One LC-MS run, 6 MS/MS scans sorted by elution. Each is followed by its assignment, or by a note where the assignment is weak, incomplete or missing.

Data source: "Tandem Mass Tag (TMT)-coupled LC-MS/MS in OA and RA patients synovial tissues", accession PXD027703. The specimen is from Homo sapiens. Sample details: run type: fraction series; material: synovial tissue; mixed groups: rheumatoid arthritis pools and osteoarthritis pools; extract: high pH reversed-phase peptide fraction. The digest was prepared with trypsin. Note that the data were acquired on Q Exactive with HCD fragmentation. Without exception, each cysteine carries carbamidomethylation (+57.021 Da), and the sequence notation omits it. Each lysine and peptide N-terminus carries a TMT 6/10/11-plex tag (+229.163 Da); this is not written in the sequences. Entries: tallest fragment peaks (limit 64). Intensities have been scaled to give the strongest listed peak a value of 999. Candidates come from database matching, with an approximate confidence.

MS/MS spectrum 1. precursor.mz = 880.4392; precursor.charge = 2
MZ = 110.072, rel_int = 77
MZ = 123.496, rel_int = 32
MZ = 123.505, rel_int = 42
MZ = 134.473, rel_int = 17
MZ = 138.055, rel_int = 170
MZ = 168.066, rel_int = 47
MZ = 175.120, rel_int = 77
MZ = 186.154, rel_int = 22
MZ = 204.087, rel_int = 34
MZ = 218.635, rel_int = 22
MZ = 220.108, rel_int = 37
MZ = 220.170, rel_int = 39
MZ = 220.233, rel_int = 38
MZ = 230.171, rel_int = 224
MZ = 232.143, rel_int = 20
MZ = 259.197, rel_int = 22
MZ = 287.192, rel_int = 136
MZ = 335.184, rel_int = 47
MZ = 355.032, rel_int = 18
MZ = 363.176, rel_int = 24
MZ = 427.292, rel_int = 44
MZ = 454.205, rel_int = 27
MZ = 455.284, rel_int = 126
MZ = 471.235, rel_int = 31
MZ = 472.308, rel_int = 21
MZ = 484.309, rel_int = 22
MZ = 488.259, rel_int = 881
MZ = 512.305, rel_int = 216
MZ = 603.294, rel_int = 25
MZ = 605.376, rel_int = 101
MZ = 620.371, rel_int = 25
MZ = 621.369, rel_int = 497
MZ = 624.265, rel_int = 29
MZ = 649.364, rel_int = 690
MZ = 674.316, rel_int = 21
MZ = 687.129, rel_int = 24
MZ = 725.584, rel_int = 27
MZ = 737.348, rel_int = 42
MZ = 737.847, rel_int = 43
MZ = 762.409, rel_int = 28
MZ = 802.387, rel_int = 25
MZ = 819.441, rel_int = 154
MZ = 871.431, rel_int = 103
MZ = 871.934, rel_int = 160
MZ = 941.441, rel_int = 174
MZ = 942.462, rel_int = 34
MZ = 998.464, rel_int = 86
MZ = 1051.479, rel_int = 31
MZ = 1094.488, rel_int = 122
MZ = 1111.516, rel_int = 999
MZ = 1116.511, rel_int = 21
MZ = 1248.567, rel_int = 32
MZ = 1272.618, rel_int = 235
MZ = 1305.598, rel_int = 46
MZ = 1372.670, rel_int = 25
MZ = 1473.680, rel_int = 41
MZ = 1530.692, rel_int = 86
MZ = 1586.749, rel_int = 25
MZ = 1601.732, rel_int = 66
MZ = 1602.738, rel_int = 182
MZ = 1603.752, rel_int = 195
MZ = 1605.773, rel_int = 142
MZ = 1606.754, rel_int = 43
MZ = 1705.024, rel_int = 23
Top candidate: GPAGHP[Oxidation]GPP[Oxidation]GADGAQGR (0.70)
Precursor neutral mass: 1758.864 Da
Interpreted peaks:
imm. H	110.07
y1	175.12
cleaved tag	230.17
y2	232.14
a1	259.20
b1	287.19
internal-PAGH	363.18
a3	427.29
b3	455.28
y5-NH3	471.24
a4	484.31
y5	488.26
b4	512.31
y6	603.29
a5	621.37
b5	649.36
y7	674.32
y16++	737.35
y16++ M+1	737.85
b6	762.41
b7	819.44
prec-H2O++	871.43
prec-NH3++	871.93
y10	941.44
y11	998.46
y12-NH3	1094.49
y12	1111.52
y13	1248.57
b12	1272.62
y14	1305.60
y16	1473.68

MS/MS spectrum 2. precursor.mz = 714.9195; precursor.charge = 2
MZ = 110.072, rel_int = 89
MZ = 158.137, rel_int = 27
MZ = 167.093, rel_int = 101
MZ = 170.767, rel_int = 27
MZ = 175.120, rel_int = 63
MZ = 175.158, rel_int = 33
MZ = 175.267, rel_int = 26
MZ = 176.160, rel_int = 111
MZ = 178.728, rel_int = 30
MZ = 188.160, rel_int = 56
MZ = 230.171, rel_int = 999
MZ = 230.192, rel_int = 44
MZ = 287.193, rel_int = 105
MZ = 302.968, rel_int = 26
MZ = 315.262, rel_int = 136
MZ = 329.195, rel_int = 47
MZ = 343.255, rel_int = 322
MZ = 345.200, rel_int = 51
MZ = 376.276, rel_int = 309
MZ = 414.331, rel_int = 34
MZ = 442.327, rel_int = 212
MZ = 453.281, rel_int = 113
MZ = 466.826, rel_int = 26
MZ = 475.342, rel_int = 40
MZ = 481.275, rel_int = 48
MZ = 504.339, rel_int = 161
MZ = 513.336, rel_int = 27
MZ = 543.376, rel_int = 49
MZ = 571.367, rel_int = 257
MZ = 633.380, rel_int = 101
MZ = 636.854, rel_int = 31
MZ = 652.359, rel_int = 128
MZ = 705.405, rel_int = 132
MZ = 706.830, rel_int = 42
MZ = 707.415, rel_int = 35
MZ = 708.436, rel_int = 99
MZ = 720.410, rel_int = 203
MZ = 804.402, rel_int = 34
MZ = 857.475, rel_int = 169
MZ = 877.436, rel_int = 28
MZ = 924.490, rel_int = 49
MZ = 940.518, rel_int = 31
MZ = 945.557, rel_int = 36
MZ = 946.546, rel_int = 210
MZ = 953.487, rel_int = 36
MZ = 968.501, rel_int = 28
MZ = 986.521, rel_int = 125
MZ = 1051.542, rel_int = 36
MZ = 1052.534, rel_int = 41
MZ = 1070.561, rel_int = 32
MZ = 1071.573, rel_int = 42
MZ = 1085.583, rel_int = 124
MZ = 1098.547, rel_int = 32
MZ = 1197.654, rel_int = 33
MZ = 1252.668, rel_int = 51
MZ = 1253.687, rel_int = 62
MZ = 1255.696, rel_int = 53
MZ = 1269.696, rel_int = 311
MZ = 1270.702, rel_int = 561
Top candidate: LVEHSEQK with an M+1 precursor (0.99)
Modifications: only the fixed ones
Monoisotopic mass: 1426.8186 Da
Bonds covered: 7 of 7
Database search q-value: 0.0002
Precursor neutral mass: 1427.824 Da (M+1 peak)
Order not shown by the fragments: none
Interpreted peaks:
imm. H	110.07
cleaved tag	230.17
a1	315.26
b1	343.26
y1	376.28
a2	414.33
b2	442.33
y2	504.34
a3	543.38
b3	571.37
y3	633.38
prec-H2O++	705.41
b4	708.44
y4	720.41
y5	857.48
b6	924.49
y6-H2O	968.50
y6	986.52
y7	1085.58

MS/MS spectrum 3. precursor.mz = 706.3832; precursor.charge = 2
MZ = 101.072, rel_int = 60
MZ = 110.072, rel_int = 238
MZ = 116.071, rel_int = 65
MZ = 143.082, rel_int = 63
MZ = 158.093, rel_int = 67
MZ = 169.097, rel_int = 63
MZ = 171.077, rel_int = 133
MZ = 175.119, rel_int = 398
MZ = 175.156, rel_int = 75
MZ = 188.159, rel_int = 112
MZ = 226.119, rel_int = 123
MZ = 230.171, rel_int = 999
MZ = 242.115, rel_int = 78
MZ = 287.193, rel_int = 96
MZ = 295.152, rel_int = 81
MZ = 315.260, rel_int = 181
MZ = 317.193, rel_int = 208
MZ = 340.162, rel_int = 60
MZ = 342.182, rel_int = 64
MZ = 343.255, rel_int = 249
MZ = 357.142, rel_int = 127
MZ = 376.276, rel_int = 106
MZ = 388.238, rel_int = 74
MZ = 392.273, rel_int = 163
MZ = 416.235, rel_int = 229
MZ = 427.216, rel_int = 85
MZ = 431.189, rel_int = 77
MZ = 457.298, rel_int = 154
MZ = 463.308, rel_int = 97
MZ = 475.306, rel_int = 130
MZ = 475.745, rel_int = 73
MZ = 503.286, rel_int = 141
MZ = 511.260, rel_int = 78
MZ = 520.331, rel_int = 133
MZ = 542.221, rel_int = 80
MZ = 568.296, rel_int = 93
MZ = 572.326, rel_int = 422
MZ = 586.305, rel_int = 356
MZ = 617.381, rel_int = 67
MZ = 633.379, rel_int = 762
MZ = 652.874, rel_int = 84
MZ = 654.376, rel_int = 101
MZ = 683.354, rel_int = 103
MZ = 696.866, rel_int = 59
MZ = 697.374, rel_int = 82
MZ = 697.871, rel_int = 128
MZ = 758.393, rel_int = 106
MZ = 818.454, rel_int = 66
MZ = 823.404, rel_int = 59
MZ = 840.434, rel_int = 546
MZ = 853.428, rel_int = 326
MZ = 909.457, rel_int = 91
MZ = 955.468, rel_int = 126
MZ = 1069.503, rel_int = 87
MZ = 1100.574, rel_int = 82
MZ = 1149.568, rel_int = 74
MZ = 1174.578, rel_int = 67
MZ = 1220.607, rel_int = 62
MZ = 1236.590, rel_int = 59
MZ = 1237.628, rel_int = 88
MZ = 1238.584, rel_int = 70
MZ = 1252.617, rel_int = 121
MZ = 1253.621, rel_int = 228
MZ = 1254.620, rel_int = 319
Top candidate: LNN[Deamidated]GEITQHR (0.99)
Modifications: deamidation on N3
Monoisotopic mass: 1410.7418 Da
Error: +7.1 ppm
Bonds covered: 6 of 9
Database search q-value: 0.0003
Precursor neutral mass: 1410.752 Da
Order not shown by the fragments: G4-E5, I6-Q8
Interpreted peaks:
imm. Q	101.07
imm. H	110.07
y1-NH3	158.09
y1	175.12
cleaved tag	230.17
y2-NH3	295.15
a1	315.26
b1	343.26
b2	457.30
b3	572.33
y5	654.38
prec-H2O++	697.37
prec-NH3++	697.87
b5	758.39
y7-NH3	823.40
y7	840.43
y8	955.47
y9	1069.50
b8	1100.57
b9-NH3	1220.61
b9	1237.63

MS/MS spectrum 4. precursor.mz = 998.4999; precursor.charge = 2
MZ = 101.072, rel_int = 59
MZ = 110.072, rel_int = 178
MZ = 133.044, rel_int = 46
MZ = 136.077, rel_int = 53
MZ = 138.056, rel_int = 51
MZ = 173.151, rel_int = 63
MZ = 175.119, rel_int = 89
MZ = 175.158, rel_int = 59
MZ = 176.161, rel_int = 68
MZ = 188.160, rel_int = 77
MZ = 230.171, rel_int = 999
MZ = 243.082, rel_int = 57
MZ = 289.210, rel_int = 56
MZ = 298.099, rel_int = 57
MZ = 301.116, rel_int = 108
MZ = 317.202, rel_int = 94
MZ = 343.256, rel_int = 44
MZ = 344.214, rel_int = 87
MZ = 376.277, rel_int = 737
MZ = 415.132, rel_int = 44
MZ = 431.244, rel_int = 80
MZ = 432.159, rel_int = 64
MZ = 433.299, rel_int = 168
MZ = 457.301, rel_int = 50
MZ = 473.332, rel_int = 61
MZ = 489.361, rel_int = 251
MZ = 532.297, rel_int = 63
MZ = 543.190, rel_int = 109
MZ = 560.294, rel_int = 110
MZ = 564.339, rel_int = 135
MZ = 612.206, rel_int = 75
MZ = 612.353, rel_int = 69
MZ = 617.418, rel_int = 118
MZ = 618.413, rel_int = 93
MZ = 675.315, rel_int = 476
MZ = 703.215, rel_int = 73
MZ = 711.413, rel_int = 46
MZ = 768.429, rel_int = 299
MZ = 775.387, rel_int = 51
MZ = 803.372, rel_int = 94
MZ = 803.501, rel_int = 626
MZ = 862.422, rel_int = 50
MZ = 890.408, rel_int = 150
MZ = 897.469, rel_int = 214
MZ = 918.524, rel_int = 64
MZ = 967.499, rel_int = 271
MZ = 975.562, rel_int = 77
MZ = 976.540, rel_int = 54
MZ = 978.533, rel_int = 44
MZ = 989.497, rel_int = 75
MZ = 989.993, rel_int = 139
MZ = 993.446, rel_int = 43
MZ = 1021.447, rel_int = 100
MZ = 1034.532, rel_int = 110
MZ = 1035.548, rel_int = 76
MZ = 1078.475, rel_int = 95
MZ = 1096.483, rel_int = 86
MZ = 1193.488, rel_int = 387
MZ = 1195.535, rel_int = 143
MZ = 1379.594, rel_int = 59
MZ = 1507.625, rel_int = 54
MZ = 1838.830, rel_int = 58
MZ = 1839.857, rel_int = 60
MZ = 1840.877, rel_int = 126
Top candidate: SNEDQSMGN[Deamidated]WQIK (0.99)
Modifications: deamidation on N9
Monoisotopic mass: 1994.9773 Da
Error: +4.0 ppm
Bonds covered: 12 of 12
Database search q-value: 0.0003
Precursor neutral mass: 1994.985 Da
Order not shown by the fragments: none
Interpreted peaks:
imm. Q	101.07
cleaved tag	230.17
a1	289.21
b1	317.20
y1	376.28
b2	431.24
y2	489.36
a3	532.30
b3	560.29
y3	617.42
b4	675.32
b5	803.37
y4	803.50
b6	890.41
y5	918.52
prec-H2O++	989.50
prec-NH3++	989.99
a7	993.45
b7	1021.45
b8	1078.48
b9	1193.49
b10	1379.59
b11	1507.63

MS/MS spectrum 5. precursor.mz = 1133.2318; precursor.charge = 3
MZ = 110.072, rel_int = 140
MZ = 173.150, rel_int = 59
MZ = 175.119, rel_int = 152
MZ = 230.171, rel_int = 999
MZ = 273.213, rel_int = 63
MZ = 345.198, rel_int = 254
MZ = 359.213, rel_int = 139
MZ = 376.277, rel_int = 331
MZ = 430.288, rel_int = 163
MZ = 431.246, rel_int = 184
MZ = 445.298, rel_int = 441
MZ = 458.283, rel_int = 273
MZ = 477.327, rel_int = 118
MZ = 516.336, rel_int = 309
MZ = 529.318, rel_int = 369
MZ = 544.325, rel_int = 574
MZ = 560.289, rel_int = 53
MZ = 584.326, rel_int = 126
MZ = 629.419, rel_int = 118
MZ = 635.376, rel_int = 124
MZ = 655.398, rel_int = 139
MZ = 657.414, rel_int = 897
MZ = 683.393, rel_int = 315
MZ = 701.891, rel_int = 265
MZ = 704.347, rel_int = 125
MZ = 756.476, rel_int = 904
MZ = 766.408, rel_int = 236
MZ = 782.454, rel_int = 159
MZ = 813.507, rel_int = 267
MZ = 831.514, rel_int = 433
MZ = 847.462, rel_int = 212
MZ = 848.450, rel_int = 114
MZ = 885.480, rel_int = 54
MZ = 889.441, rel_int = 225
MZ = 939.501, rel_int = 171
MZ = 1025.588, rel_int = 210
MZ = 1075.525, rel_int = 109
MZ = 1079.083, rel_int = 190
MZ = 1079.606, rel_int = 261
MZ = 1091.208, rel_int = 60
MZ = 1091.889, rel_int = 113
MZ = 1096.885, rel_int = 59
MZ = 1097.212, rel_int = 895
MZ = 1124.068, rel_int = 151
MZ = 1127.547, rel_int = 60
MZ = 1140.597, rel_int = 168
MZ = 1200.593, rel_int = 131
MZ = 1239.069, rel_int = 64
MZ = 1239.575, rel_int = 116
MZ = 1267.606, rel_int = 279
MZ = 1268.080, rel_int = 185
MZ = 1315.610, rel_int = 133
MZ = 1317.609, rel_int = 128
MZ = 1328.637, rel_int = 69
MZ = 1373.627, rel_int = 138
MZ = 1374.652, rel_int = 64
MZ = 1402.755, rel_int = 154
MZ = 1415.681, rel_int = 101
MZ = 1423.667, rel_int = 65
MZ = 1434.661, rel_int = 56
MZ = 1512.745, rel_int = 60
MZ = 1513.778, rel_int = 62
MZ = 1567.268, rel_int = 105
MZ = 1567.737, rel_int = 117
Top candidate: DLAPPSEPSESFQEHTVDGENQ[Deamidated]IVFTHR with an M+1 precursor (0.30); else DLAPPSEPSESFQEHTVDGENQIVFTHR with an M+2 precursor (0.25); else DLAPPSEPSESFQEHTVDGEN[Deamidated]QIVFTHR with an M+1 precursor (0.20)
A deamidated peptide is hard to tell from a heavier isotope of the unmodified one.
Precursor neutral mass: 3396.674 Da (M+1 peak)
Interpreted peaks (top candidate):
imm. H	110.07
y1	175.12
cleaved tag	230.17
b1	345.20
a2	430.29
b2	458.28
b3	529.32
b7	939.50
y9-NH3	1127.55
b21-H2O++	1239.58
y25++	1434.66

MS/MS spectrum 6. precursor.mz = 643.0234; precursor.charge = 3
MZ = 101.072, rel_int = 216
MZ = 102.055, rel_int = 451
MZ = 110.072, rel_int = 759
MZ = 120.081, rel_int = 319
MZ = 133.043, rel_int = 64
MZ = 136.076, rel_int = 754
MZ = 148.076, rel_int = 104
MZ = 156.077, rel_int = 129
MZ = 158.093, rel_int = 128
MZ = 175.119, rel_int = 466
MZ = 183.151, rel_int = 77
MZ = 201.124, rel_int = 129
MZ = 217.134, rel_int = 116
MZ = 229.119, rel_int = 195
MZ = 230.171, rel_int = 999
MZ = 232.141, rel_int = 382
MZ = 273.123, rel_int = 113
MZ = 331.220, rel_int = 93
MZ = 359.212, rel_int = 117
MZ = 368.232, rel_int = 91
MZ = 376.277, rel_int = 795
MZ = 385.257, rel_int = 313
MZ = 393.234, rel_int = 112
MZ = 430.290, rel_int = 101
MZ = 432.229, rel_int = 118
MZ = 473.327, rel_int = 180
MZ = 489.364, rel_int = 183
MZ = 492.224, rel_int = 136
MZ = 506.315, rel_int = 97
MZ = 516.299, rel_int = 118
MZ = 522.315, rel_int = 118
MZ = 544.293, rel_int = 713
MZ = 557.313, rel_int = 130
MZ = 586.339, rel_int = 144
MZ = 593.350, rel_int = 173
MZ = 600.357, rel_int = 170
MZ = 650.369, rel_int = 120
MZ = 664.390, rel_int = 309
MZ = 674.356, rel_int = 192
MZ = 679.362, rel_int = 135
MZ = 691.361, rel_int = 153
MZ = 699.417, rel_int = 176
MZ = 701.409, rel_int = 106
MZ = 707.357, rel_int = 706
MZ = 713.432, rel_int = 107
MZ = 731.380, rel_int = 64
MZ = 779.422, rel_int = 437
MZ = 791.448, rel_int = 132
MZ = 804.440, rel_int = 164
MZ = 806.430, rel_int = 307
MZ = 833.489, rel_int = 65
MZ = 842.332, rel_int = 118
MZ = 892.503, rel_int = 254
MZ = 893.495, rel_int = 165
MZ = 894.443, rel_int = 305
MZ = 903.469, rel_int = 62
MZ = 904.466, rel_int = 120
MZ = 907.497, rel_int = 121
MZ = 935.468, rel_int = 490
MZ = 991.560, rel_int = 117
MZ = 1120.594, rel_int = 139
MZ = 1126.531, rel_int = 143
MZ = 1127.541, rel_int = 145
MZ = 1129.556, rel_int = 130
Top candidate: EGQYVEVLDAAHPLR with an M+1 precursor (0.90)
Modifications: only the fixed ones
Monoisotopic mass: 1925.0210 Da
Bonds covered: 12 of 14
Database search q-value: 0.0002
Precursor neutral mass: 1926.048 Da (M+1 peak)
Order not shown by the fragments: G2-Q3, P13-L14
Interpreted peaks:
imm. Q	101.07
imm. E	102.06
imm. H	110.07
imm. Y	136.08
y1-NH3	158.09
y1	175.12
internal-VE-CO	201.12
internal-VE	229.12
cleaved tag	230.17
a1	331.22
b1	359.21
y3-NH3	368.23
y3	385.26
a3	516.30
y4	522.32
b3	544.29
y5	593.35
y6	664.39
a4	679.36
b4	707.36
y7	779.42
b5	806.43
y8	892.50
b6	935.47
y9	991.56